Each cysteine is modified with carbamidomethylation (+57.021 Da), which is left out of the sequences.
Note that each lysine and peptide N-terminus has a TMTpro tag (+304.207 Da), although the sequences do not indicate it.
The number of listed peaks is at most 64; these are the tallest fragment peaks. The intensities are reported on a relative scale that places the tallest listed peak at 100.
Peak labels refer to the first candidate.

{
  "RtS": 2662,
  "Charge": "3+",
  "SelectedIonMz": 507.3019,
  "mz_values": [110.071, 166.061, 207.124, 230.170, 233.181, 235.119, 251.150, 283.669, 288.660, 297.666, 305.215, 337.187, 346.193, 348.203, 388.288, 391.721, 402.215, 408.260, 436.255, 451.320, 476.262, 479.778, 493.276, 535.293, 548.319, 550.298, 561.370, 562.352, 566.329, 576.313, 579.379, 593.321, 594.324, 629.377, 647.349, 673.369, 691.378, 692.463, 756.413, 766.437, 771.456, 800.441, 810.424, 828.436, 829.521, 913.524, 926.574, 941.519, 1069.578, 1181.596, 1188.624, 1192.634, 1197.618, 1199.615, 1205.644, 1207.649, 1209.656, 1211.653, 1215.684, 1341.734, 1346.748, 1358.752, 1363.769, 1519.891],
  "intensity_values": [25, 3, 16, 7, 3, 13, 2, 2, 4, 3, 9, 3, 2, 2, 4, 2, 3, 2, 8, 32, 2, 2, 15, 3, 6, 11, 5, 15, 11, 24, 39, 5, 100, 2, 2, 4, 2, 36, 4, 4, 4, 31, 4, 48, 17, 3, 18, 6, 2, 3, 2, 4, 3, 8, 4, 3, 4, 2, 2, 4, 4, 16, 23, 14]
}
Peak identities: 451.320 y1, 579.379 y2, 692.463 y3, 829.521 y4, 926.574 y5, 436.255 b1, 493.276 b2, 594.324 b3, 691.378 b4, 828.436 b5, 941.519 b6, 1069.578 b7, 535.293 b7^2, 561.370 y2-H2O, 562.352 y2-NH3, 576.313 b3-H2O, 673.369 b4-H2O, 810.424 b5-H2O, 408.260 a1, 566.329 a3, 800.441 a5, 913.524 a6, 1519.891 precursor, 207.124 int PH-CO, 235.119 int PH, 251.150 int HL, 348.203 int PHL, 476.262 int PHLQ, 110.071 H immonium, 305.215 whole tag
Proposed sequence: MGTPHLQK (prob. 0.99)
PTMs: only the fixed ones; Chemical formula: C55[13C]14H116N14[15N]4O17S; Calculated mass: 1518.8838 Da; Mass error: +0.1 ppm; Share of listed intensity explained: 76%; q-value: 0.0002; Observed mass: 1518.884 Da

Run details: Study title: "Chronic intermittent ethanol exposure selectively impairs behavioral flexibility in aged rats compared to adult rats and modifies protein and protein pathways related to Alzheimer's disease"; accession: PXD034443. Organism: Rattus norvegicus. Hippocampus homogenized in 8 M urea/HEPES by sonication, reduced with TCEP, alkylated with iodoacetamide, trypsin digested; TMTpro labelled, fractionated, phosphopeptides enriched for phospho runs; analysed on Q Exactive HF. Protein cleavage by trypsin. Instrument | Q Exactive HF.